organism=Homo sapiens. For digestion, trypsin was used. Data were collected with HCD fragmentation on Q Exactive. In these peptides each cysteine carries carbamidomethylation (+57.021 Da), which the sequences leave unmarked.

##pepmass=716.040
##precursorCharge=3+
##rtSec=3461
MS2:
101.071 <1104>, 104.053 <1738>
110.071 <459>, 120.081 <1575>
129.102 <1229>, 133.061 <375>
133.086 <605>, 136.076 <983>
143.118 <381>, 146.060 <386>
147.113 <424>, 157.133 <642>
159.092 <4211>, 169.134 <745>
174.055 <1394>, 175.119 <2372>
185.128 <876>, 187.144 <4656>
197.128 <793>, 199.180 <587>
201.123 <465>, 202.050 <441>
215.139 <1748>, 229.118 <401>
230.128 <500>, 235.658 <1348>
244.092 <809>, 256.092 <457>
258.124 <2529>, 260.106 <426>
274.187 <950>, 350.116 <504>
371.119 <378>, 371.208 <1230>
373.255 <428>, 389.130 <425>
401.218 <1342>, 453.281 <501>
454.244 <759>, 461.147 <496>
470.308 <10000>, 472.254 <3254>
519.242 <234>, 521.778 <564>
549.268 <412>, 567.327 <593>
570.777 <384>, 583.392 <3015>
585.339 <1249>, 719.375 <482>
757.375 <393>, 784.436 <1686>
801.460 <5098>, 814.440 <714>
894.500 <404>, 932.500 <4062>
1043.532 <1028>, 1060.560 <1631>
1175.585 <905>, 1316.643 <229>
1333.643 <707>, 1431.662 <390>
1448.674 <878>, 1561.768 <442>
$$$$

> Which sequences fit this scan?
1. TLWAILDGTDQMW(diox)LPVVR	strong, 90%

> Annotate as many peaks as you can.
y4 at 470.308; y6 at 801.460; a2 at 187.144; W immonium at 159.092; y7 at 932.500; b4 at 472.254; y5 at 583.392; int(WA) at 258.124; y1 at 175.119; b2 at 215.139; M immonium at 104.053; y6-NH3 at 784.436; y8 at 1060.560; y4(2+) at 235.658; b3 at 401.218; b5 at 585.339; int(LWA) at 371.208; Q immonium at 101.071; y8-NH3 at 1043.532; y2 at 274.187; y9 at 1175.585; y12 at 1448.674; int(AI) at 185.128; int(DQ) at 244.092; b2-H2O at 197.128; b4-H2O at 454.244; int(AI-CO) at 157.133; b5-H2O at 567.327; int(MW(diox)) at 350.116; y4-NH3 at 453.281; int(WA-CO) at 230.128; int(LD-CO) at 201.123; y13 at 1561.768; y3 at 373.255; int(QM) at 260.106; int(DGTD) at 389.130; int(LD) at 229.118; y12-NH3 at 1431.662

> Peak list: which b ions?
b2, b3, b4 and b5.

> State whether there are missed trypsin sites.
There are none.

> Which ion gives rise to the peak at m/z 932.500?
The signal at m/z 932.500 corresponds to y7, namely the last 7 residues (MWLPVVR), charge 1+.